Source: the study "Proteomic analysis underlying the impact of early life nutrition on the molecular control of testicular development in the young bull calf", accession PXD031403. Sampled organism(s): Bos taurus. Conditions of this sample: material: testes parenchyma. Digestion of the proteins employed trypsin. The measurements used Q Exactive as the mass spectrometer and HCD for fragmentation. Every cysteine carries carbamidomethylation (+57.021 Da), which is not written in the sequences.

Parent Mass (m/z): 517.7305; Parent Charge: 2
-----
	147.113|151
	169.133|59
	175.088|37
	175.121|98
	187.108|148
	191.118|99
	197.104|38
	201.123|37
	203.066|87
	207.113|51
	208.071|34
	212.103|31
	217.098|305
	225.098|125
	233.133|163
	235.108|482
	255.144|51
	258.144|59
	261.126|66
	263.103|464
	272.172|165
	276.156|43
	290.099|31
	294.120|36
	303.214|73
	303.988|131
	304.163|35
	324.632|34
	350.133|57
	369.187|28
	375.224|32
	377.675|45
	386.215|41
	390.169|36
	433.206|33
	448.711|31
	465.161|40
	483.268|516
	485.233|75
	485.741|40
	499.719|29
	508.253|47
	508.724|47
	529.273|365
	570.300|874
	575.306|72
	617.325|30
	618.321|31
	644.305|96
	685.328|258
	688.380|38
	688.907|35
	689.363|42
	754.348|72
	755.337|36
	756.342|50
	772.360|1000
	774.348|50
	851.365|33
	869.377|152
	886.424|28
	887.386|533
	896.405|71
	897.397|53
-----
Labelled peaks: [(175.121, "y1"), (272.172, "y2"), (386.215, "y3"), (483.268, "y4"), (570.300, "y5"), (685.328, "y6"), (772.360, "y7"), (887.386, "y8"), (263.103, "b2"), (350.133, "b3"), (465.161, "b4"), (255.144, "y2-NH3"), (369.187, "y3-NH3"), (754.348, "y7-H2O"), (755.337, "y7-NH3"), (377.675, "y7-H2O^2"), (869.377, "y8-H2O"), (235.108, "a2"), (508.724, "precursor-H2O^2"), (203.066, "internal DS"), (212.103, "internal PN"), (290.099, "internal SDS")]
Proposed peptides: {"FDSDSPNPR": "99%"}
Intensity explained: 63%
Bonds covered: 8 of 8
Residues whose order the peaks leave open: none